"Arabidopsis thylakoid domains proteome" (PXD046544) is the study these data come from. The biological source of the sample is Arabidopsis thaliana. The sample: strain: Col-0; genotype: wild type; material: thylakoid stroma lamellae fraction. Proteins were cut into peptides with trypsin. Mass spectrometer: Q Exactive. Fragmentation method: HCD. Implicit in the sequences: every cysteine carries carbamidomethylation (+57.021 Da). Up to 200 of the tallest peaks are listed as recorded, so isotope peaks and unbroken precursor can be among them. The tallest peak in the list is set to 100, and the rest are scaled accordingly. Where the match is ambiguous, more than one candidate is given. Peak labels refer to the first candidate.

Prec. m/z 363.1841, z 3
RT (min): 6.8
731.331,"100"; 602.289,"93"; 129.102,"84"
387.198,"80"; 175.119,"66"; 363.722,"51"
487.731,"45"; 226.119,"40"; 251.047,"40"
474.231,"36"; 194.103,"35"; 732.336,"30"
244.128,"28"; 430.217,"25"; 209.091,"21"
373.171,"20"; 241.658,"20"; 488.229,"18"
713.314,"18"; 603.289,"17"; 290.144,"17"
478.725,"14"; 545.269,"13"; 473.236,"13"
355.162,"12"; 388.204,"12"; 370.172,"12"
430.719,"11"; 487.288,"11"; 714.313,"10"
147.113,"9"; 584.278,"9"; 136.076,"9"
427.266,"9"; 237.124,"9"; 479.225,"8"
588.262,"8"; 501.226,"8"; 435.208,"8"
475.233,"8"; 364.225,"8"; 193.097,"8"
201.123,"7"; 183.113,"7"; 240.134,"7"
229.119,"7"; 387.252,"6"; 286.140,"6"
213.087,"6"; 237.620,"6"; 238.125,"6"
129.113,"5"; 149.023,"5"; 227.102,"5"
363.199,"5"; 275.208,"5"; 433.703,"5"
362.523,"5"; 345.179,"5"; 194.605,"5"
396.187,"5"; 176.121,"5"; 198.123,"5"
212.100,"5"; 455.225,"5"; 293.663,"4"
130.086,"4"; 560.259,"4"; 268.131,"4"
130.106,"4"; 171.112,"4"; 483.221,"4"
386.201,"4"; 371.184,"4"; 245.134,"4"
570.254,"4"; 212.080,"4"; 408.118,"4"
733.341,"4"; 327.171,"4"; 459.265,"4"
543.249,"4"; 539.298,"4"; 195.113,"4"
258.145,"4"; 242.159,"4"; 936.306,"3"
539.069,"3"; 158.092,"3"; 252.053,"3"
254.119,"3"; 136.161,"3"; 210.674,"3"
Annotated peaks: y7 731.331; y6 602.289; y3 387.198; y1 175.119; y9(2+) 487.731; y4 474.231; y3(2+) 194.103; y7 isotope 732.336; internal-DK 244.128; y8(2+) 430.217; internal-DKE 373.171; y9(2+) isotope 488.229; y7-18 713.314; y6 isotope 603.289; y2 290.144; y9-18(2+) 478.725; y5 545.269; internal-DKE-18 355.162; y3 isotope 388.204; y3-17 370.172; y8(2+) isotope 430.719; y7-18 isotope 714.313; y6-18 584.278; y9-18(2+) isotope 479.225; y4 isotope 475.233; a2 201.123; internal-KE-18 240.134; b2 229.119; internal-PD 213.087; y4(2+) 237.620; imm(R) 129.113; y3(2+) isotope 194.605; y1 isotope 176.121; internal-KEGA 386.201; internal-DK isotope 245.134; y7 2nd isotope 733.341; internal-KE 258.145; y1-17 158.092
Peptide matches:
1. IDKEGASPDR 99%
Molecular formula: C44H74N14O18
Backbone bonds with an ion: 9 of 9
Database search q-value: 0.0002
Precursor neutral mass: 1086.530 Da
Residues whose order the peaks leave open: none